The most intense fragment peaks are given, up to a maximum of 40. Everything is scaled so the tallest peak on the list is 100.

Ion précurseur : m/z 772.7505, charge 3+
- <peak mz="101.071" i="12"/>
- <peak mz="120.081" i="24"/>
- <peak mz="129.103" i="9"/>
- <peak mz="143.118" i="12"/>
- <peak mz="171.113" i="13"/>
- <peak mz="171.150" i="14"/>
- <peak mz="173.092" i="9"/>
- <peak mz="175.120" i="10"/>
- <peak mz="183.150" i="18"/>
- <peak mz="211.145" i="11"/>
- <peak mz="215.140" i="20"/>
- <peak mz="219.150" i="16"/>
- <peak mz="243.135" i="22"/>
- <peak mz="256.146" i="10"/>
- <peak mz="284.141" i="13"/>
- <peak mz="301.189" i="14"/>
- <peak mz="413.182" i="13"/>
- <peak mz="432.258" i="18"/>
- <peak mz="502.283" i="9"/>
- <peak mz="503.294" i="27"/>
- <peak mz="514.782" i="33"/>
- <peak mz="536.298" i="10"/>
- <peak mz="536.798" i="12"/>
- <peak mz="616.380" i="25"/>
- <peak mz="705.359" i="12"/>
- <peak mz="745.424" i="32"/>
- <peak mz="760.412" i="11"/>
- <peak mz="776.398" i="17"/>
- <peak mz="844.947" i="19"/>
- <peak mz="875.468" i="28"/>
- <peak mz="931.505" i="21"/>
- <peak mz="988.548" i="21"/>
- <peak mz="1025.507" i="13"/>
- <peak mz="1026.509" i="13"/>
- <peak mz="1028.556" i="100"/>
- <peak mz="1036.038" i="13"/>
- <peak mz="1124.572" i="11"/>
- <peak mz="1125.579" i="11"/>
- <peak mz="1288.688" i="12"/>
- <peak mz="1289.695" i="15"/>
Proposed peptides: {"VAPEHLEVLTAQPWELAGSLR": "very high, 99%"}
Explained intensity: 71% | Bond coverage: 11 of 20 | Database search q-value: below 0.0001 | From protein: Histidinol dehydrogenase (hisD, P62457) | Protein positions: 329-349 | Order taken from the database: V1-A2, P3-E7, T10-Q12, G18-L20
Assignments: {"101.071": "Q immonium", "143.118": "a2+", "171.113": "b2+", "173.092": "int(TA)", "175.120": "y1+", "215.140": "int(LT)", "243.135": "int(LE)", "256.146": "int(PW-CO)", "284.141": "int(PW)", "413.182": "int(PWE)", "432.258": "y4+", "503.294": "y5+", "514.782": "y9++", "536.298": "b10-H2O++", "536.798": "b10-H2O++ isotope", "616.380": "y6+", "705.359": "int(PEHLEV)", "745.424": "y7+", "776.398": "b7+", "875.468": "b8+", "931.505": "y8+", "988.548": "b9+", "1028.556": "y9+", "1288.688": "b12+", "1289.695": "b12+ isotope"}

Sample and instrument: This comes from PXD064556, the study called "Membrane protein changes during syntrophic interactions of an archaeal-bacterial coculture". Species in the dataset: Nitratidesulfovibrio vulgaris str. Hildenborough and Methanococcus maripaludis S2. Experimental condition: material: whole cells; medium: CCMA medium, anaerobic, 37 °C; time: stationary phase. Proteins were subjected to digestion with trypsin. MS/MS on Orbitrap Exploris 480, fragmentation by HCD.